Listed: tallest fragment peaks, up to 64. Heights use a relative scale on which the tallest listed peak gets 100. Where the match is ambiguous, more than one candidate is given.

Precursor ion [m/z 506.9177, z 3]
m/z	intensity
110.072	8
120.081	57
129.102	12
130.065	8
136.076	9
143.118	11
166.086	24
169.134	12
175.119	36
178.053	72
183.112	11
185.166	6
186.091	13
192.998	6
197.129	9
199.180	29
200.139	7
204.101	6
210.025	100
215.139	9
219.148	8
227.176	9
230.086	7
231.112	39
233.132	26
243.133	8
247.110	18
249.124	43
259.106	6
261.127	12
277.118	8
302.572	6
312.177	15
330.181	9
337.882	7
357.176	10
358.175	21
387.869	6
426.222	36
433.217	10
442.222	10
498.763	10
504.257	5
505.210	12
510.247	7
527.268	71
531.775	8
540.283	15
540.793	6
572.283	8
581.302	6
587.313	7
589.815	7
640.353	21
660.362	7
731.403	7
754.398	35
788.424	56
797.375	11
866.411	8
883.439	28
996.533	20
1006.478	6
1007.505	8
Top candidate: EFVM(ox)LENLTNHR (confident, 99%)
Precursor error: +1.1 ppm; Matched intensity: 51%; Bond coverage: 10 of 11; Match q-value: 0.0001; Measured neutral mass: 1517.731 Da; Residues whose order the peaks leave open: E1-F2
Assignments: y1 175.119 | y2 312.177 | y3 426.222 | y4 527.268 | y5 640.353 | y6 754.398 | y7 883.439 | y7^2+ 442.222 | y8 996.533 | y8^2+ 498.763 | y9^2+ 572.283 | b2 277.118 | y4-NH3 510.247 | y7-NH3 866.411 | y7-H2O^2+ 433.217 | y9-CH4SO^2+ 540.283 | b2-H2O 259.106 | b3-H2O 358.175 | b4-H2O 505.210 | a2 249.124 | int(LT-H2O) 197.129 | int(LT) 215.139 | int(M(ox)L-CO) 233.132 | int(LE) 243.133 | int(VM(ox)) 247.110 | int(M(ox)L) 261.127 | int(LEN) 357.176 | Imm-H 110.072 | Imm-F 120.081

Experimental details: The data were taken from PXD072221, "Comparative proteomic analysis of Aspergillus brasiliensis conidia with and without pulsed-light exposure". The sample material stems from Aspergillus brasiliensis CBS 101740. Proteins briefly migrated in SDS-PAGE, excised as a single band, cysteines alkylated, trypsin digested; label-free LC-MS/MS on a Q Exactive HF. The sample was digested using trypsin. Acquisition was done on Q Exactive HF.